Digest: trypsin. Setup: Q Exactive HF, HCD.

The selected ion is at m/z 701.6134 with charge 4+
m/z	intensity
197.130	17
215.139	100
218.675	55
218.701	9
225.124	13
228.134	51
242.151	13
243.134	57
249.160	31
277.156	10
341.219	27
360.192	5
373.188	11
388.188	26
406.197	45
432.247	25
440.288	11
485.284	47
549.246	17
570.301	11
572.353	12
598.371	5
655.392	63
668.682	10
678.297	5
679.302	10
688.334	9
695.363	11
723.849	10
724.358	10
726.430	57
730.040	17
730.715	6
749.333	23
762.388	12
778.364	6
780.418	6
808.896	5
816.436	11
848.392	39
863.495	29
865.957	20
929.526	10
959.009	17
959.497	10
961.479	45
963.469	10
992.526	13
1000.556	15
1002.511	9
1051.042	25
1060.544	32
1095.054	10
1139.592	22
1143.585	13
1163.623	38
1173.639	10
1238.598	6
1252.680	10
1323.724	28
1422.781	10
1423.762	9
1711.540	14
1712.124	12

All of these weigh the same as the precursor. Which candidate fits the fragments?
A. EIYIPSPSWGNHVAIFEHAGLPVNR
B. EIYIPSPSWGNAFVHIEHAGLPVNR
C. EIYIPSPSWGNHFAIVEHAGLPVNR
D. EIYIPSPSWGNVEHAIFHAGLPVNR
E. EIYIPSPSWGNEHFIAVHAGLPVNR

Answer: A, EIYIPSPSWGNHVAIFEHAGLPVNR.

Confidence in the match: 0.99
Fragment annotation:
* 197.130 = internal PV
* 215.139 = a2
* 225.124 = b2-H2O
* 242.151 = internal AGL
* 243.134 = b2
* 249.160 = internal IY-CO
* 277.156 = internal IY
* 388.188 = b3-H2O
* 406.197 = b3
* 432.247 = y8^2
* 485.284 = y4
* 570.301 = y10^2
* 598.371 = y5
* 655.392 = y6
* 668.682 = y18^3
* 726.430 = y7
* 730.040 = y20^3
* 762.388 = y21^3
* 780.418 = y14^2
* 863.495 = y8
* 865.957 = y16^2
* 959.009 = y17^2
* 992.526 = y9
* 1002.511 = y18^2
* 1051.042 = y19^2
* 1139.592 = y10
* 1252.680 = y11
* 1323.724 = y12
* 1422.781 = y13